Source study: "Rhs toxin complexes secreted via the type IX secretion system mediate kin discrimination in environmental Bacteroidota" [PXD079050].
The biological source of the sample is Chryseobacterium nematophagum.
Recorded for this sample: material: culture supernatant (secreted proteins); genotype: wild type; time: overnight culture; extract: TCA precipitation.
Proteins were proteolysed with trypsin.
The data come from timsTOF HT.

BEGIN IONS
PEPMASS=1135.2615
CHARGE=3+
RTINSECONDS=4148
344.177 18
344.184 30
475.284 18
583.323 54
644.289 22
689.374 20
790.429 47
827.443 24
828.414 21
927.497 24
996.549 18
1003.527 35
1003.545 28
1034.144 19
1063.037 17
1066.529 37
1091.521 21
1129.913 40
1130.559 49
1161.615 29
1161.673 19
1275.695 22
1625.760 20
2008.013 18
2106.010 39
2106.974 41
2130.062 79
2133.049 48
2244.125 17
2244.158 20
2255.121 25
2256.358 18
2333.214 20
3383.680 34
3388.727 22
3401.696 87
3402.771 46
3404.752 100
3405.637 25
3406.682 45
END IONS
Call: NIILTEC[+57.0215]NNNNIGTAIFNLLSANVTDVAGVTK 0.60; none of these 0.40
Neutral mass: 3402.763 Da
Ion assignments: y5+ = 475.284 | y7+ = 689.374 | y8+ = 790.429 | y10+ = 1003.545 | y12+ = 1161.615 | b15-NH3+ = 1625.760 | b19+ = 2130.062